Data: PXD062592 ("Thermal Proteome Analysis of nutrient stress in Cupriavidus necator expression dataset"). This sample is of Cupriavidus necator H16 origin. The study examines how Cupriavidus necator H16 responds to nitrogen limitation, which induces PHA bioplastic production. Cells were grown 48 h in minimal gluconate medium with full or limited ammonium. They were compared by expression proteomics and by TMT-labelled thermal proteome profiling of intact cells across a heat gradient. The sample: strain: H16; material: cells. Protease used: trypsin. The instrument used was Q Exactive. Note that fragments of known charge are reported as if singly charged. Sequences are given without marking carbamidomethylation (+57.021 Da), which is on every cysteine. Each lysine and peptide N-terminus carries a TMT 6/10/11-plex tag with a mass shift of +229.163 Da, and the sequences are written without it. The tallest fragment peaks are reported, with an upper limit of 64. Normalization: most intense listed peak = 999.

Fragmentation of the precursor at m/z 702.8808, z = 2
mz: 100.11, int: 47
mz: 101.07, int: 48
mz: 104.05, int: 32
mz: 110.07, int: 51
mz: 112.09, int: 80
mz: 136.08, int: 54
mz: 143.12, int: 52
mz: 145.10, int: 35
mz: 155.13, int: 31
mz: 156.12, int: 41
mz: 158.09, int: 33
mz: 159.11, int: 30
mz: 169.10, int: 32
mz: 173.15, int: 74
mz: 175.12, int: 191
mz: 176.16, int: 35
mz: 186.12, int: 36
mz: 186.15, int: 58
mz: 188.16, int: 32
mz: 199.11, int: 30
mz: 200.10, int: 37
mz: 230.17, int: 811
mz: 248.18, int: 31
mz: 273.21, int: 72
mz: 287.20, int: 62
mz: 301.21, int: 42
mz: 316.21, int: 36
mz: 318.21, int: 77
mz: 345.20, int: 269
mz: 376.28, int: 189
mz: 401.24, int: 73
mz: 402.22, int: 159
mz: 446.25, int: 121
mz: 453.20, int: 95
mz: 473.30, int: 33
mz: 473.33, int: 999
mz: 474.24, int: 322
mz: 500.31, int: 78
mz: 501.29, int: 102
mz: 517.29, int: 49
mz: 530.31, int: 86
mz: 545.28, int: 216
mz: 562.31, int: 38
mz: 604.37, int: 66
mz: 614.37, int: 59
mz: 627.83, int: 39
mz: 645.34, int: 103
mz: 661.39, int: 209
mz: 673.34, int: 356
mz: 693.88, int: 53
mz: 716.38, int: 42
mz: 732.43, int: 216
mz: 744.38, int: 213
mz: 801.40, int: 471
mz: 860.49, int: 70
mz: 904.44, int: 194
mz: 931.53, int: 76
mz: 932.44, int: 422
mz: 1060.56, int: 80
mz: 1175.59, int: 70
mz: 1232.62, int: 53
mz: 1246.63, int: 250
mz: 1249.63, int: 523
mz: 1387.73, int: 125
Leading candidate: DEAQAGMPK
Certainty: secure, 99%
Runners-up: none found
Precursor mass error: -1.0 ppm
Explained intensity: 65%
Cleavages seen: 8 of 8
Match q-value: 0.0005
From protein: EF-hand domain-containing protein (H16_B1628, Q0K0R1)
Protein's organism: Cupriavidus necator
Fragment ions:
mz: 100.11, int: 47 "unassigned"
mz: 101.07, int: 48 "Imm-Q"
mz: 104.05, int: 32 "Imm-M"
mz: 110.07, int: 51 "unassigned"
mz: 112.09, int: 80 "unassigned"
mz: 136.08, int: 54 "unassigned"
mz: 143.12, int: 52 "unassigned"
mz: 145.10, int: 35 "unassigned"
mz: 155.13, int: 31 "unassigned"
mz: 156.12, int: 41 "unassigned"
mz: 158.09, int: 33 "unassigned"
mz: 159.11, int: 30 "unassigned"
mz: 169.10, int: 32 "unassigned"
mz: 173.15, int: 74 "unassigned"
mz: 175.12, int: 191 "unassigned"
mz: 176.16, int: 35 "unassigned"
mz: 186.12, int: 36 "unassigned"
mz: 186.15, int: 58 "unassigned"
mz: 188.16, int: 32 "unassigned"
mz: 199.11, int: 30 "unassigned"
mz: 200.10, int: 37 "int. AQ"
mz: 230.17, int: 811 "cleaved tag"
mz: 248.18, int: 31 "unassigned"
mz: 273.21, int: 72 "unassigned"
mz: 287.20, int: 62 "unassigned"
mz: 301.21, int: 42 "unassigned"
mz: 316.21, int: 36 "unassigned"
mz: 318.21, int: 77 "unassigned"
mz: 345.20, int: 269 "b1"
mz: 376.28, int: 189 "y1"
mz: 401.24, int: 73 "unassigned"
mz: 402.22, int: 159 "unassigned"
mz: 446.25, int: 121 "a2"
mz: 453.20, int: 95 "unassigned"
mz: 473.30, int: 33 "unassigned"
mz: 473.33, int: 999 "y2"
mz: 474.24, int: 322 "b2"
mz: 500.31, int: 78 "unassigned"
mz: 501.29, int: 102 "unassigned"
mz: 517.29, int: 49 "a3"
mz: 530.31, int: 86 "unassigned"
mz: 545.28, int: 216 "b3"
mz: 562.31, int: 38 "unassigned"
mz: 604.37, int: 66 "y3"
mz: 614.37, int: 59 "unassigned"
mz: 627.83, int: 39 "unassigned"
mz: 645.34, int: 103 "a4"
mz: 661.39, int: 209 "y4"
mz: 673.34, int: 356 "b4"
mz: 693.88, int: 53 "parent-18(2+)"
mz: 716.38, int: 42 "a5"
mz: 732.43, int: 216 "y5"
mz: 744.38, int: 213 "b5"
mz: 801.40, int: 471 "b6"
mz: 860.49, int: 70 "y6"
mz: 904.44, int: 194 "a7"
mz: 931.53, int: 76 "y7"
mz: 932.44, int: 422 "b7"
mz: 1060.56, int: 80 "y8"
mz: 1175.59, int: 70 "unassigned"
mz: 1232.62, int: 53 "unassigned"
mz: 1246.63, int: 250 "unassigned"
mz: 1249.63, int: 523 "unassigned"
mz: 1387.73, int: 125 "unassigned"